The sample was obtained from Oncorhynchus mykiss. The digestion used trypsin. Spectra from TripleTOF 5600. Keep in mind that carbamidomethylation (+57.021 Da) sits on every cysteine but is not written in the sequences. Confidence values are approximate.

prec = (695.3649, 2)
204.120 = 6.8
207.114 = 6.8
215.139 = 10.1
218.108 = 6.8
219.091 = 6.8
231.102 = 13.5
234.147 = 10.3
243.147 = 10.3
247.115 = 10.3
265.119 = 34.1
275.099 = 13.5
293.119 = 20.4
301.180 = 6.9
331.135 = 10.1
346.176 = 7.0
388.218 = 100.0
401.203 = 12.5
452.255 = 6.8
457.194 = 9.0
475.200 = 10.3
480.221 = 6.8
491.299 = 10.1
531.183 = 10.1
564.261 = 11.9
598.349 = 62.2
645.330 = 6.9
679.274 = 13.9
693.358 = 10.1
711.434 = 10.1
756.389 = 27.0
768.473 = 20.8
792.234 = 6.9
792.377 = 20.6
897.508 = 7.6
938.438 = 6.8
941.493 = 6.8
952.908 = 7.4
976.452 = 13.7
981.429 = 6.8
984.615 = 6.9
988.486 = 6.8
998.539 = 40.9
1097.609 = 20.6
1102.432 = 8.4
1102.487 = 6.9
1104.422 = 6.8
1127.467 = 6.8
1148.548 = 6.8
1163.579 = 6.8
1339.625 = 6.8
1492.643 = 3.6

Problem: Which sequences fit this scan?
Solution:
  EYVTEGIPLPGSK 0.99

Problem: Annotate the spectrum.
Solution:
- 234.147: y2
- 388.218: y4
- 598.349: y6
- 711.434: y7
- 768.473: y8
- 897.508: y9
- 998.539: y10
- 1097.609: y11
- 293.119: b2
- 792.377: b7
- 275.099: b2-H2O
- 265.119: a2
- 401.203: internal TEGI

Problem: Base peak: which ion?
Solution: That peak, m/z 388.218, is y4: the last 4 residues (PGSK), charge 1+.

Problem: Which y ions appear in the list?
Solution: y2, y4, y6, y7, y8, y9, y10 and y11.

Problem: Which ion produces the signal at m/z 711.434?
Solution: The peak at m/z 711.434 is assigned to y7, which represents the last 7 residues (IPLPGSK), charge 1+.

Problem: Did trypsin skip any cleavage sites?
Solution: The peptide contains none.